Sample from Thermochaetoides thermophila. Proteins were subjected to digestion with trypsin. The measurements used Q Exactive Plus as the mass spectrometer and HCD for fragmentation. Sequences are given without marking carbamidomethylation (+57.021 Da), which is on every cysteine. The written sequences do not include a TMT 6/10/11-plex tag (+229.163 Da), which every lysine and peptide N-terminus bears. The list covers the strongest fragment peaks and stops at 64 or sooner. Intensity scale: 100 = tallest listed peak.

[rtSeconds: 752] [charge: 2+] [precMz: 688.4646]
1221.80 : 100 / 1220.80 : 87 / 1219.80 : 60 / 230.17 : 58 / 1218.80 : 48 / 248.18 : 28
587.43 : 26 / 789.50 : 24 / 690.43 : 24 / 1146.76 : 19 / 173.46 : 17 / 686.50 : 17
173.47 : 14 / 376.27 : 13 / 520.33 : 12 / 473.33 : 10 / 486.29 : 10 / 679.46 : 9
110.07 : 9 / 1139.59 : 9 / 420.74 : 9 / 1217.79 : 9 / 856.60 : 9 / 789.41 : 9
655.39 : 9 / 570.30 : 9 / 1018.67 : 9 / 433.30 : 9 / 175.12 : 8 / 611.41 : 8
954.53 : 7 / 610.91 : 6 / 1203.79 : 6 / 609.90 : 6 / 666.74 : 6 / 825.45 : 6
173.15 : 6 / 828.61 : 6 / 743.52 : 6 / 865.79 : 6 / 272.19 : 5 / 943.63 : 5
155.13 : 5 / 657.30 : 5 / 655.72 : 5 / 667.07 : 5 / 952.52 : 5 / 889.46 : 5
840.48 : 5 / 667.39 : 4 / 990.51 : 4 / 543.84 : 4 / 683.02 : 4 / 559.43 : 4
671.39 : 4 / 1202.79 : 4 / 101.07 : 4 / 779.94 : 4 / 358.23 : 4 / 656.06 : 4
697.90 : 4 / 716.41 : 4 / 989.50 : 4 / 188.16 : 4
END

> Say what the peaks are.
y1 (376.27), y2 (433.30), y3 (520.33), y5 (690.43), y6 (789.50), b1 (587.43), b2 (686.50), b3 (743.52), b4 (856.60), b5 (943.63), a1 (559.43), a4 (828.61), p-18^2+ (679.46), intact tag (230.17)

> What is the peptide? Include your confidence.
KVGISGK, very high

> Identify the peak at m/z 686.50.
m/z 686.50, ion b2, the first 2 residues (KV), charge 1+.